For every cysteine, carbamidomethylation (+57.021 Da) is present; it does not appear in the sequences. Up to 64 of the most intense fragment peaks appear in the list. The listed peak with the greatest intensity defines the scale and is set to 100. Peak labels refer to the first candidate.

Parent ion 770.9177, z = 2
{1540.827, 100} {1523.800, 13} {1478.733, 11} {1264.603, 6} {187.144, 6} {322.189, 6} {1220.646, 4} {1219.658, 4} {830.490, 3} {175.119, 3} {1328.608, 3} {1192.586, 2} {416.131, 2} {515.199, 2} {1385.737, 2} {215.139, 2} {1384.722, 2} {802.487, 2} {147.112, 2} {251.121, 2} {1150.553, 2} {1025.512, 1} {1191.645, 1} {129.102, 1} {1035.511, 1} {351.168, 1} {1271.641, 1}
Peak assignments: 175.119 y1+, 322.189 y2+, 1025.512 y8+, 1271.641 y10+, 1384.722 y11+, 830.490 b7+, 1219.658 b10+, 1540.827 prec+
Suggested sequence: RLFVSNIPYEFR - probable, 90%
Mods: none
Share of listed intensity explained: 65%
Bond coverage: 6 of 11
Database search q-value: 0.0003
Protein: Myelin expression factor 2 isoform X1 (LOC113503358, A0A7E5WK18)
Protein's organism: Trichoplusia ni
Residues the ladder does not order: F3-V4, S5-I7, P8-E10

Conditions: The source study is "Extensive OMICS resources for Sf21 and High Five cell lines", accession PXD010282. Species listed for the study: Spodoptera frugiperda and Trichoplusia ni. Sample details: strain: High Five; material: cells; extract: tryptic peptides, high pH reversed-phase prefractionated; method: MaxQuant Andromeda peak list, HCD FTMS. The peptides result from digestion with trypsin. Processing: isotope clusters collapsed and converted to charge 1; other peaks left as measured.